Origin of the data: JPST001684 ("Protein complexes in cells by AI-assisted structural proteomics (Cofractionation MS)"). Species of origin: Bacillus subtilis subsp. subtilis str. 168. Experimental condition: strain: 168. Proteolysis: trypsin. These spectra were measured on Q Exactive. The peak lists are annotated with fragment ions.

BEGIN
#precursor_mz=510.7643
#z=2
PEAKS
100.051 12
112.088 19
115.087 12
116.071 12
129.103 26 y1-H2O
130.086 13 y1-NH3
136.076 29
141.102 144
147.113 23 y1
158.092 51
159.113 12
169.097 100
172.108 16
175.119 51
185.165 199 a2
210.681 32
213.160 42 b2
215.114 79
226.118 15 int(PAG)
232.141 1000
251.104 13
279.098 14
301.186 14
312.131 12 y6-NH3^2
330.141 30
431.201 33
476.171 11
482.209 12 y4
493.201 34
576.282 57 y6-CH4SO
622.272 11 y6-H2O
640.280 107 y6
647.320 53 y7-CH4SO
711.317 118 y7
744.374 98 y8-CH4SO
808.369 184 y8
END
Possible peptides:
1. LVPAGTGMM(ox)K	0.50
2. LVPAGTGM(ox)MK	0.50
The site of the modification is ambiguous.
Protein match: DNA-directed RNA polymerase subunit beta' (rpoC, P37871) | Position in protein: 1170-1179 | Taxon: Bacillus subtilis